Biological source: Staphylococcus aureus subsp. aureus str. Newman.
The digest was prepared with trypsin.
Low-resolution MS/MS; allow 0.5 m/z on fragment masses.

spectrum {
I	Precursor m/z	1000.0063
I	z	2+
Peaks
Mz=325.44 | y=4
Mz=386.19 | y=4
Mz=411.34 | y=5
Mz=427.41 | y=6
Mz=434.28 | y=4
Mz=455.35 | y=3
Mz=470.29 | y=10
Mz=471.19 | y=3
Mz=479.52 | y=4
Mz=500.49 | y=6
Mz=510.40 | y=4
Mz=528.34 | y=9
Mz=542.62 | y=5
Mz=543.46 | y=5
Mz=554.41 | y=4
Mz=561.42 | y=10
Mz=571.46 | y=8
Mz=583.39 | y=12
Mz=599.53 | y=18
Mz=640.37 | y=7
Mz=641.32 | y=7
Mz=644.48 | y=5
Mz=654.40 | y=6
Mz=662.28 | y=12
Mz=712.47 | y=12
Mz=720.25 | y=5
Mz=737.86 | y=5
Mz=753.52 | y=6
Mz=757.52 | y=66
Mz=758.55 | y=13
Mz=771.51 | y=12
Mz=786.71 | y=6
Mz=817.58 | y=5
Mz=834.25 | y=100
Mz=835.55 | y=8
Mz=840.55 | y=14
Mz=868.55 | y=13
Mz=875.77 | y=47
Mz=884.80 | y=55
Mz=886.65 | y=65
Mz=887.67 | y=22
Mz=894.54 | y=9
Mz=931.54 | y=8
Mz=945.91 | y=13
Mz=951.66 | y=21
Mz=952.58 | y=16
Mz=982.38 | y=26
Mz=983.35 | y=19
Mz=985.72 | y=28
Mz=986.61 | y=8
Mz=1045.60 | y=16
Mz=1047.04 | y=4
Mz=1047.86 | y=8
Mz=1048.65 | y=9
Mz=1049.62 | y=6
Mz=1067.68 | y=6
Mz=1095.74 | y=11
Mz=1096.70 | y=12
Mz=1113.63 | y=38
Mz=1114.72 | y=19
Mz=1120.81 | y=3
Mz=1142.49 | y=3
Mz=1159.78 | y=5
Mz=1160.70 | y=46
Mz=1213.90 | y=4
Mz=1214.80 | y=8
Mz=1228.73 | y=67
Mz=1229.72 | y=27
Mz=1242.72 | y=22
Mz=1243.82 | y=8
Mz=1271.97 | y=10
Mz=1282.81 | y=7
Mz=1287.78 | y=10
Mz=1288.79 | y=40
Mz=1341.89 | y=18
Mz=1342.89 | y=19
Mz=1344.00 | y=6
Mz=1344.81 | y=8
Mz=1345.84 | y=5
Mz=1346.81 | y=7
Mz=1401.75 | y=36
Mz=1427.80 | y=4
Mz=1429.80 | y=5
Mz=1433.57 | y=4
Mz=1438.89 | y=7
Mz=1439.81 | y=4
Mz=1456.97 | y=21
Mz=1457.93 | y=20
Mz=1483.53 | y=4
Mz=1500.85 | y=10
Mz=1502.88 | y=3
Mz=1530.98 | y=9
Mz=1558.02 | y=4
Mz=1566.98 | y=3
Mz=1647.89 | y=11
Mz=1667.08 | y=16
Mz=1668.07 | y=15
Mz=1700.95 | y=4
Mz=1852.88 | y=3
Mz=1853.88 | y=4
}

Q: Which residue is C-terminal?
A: K (lysine).

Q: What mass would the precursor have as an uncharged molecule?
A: Neutral mass: 1997.998 Da; formula: (m/z − 1.00728) × 2.

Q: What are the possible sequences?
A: AC[Carbamidomethyl]TPIDIDQVEPVSDIVK (99%)

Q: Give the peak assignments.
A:
561.42: y5
640.37: b6-H2O
753.52: b7-H2O
757.52: y7
758.55: y7 M+1
771.51: b7
834.25: y15^2
868.55: b8-H2O
875.77: y16-H2O^2
884.80: y16^2
886.65: y8
887.67: y8 M+1
985.72: y9
986.61: y9 M+1
1095.74: y10-H2O or b10-H2O
1096.70: y10-NH3 or b10-NH3
1113.63: b10 or y10
1228.73: y11
1229.72: y11 M+1
1242.72: b11
1243.82: b11 M+1
1341.89: y12
1342.89: y12 M+1
1456.97: y13
1457.93: y13 M+1
1667.08: y15
1668.07: y15 M+1

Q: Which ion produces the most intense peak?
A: The peak at m/z 834.25 is y15^2: the last 15 residues (PIDIDQVEPVSDIVK), charge 2+.

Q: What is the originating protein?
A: Glutamate synthase, large subunit (gltB, A0A0H3KEH4), residues 831 to 848.

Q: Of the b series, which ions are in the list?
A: b7 and b11.

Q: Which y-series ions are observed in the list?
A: y5, y7, y8, y9, y11, y12, y13, y15 and y16.